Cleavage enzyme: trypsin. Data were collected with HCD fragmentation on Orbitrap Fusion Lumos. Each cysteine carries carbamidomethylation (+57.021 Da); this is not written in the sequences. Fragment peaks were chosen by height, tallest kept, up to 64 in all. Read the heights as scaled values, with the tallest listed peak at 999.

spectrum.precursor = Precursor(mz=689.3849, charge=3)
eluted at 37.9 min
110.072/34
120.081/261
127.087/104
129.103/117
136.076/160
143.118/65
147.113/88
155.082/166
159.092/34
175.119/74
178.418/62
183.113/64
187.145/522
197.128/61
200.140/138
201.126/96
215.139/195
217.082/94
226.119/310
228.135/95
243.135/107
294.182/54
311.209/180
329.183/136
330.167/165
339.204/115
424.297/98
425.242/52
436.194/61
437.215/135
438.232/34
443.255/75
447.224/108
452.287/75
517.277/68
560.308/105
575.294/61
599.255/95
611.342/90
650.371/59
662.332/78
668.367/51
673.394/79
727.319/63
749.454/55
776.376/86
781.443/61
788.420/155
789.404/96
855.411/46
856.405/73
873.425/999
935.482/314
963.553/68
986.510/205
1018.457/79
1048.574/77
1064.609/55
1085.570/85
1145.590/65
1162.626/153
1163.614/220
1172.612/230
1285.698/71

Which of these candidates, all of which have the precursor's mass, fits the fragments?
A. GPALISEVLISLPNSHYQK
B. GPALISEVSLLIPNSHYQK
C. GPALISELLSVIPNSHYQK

The answer is GPALISELLSVIPNSHYQK, option C.

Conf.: firm, 99%
Identified fragments: [(147.113, "y1"), (438.232, "y3"), (575.294, "y4"), (662.332, "y5"), (776.376, "y6"), (873.425, "y7"), (437.215, "y7(2+)"), (986.510, "y8"), (1085.570, "y9"), (1172.612, "y10"), (1285.698, "y11"), (155.082, "b2"), (226.119, "b3"), (339.204, "b4"), (452.287, "b5"), (668.367, "b7"), (781.443, "b8"), (129.103, "y1-18"), (855.411, "y7-18"), (856.405, "y7-17"), (963.553, "b10-18"), (127.087, "a2"), (311.209, "a4"), (424.297, "a5"), (183.113, "internal IS-18"), (201.126, "internal IS"), (215.139, "internal EL-28"), (217.082, "internal SE"), (243.135, "internal EL"), (330.167, "internal ISE"), (436.194, "internal PNSH"), (611.342, "internal PALISE"), (727.319, "internal PNSHYQ"), (110.072, "H immonium"), (136.076, "Y immonium")]